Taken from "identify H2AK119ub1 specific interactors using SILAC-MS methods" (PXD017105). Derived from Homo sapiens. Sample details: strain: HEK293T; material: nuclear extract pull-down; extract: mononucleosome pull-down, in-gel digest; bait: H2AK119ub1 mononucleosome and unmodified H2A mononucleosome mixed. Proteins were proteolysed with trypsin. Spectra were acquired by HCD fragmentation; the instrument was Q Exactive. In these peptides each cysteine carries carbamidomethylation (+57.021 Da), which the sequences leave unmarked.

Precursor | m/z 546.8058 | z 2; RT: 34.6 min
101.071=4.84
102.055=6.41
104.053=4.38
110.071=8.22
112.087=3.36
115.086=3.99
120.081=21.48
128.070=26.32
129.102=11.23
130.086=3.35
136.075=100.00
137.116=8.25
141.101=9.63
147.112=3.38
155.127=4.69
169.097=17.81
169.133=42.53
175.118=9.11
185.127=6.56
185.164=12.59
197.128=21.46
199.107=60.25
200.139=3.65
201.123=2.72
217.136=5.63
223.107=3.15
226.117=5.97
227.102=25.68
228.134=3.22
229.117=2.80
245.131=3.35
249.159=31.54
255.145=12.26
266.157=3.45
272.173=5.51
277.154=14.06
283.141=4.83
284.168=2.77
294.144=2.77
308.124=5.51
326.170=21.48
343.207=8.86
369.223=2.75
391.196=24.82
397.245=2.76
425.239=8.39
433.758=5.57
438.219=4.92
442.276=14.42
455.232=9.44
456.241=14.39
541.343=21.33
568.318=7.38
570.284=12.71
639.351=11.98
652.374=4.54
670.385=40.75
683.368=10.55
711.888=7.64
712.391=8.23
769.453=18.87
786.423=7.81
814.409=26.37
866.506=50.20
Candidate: [+26.0157]-AEPVEVVAPR
Posterior probability: 0.85
Could also be: none
Modifications: an acetaldehyde adduct on the N-terminus | Calculated monoisotopic mass: 1091.5975 Da | Precursor error: -0.4 ppm | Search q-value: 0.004 | Species: Homo sapiens | Precursor neutral mass: 1091.597 Da
Peak labels:
199.11 a2
866.51 y8
670.39 y6
227.10 b2
326.17 internal EPV
541.34 y5
769.45 y7
442.28 y4
255.15 y2-NH3
175.12 y1
343.21 y3
425.24 y8-NH3++
102.06 imm(E)
433.76 y8++
272.17 y2
652.37 y6-H2O
112.09 imm(R-NH3)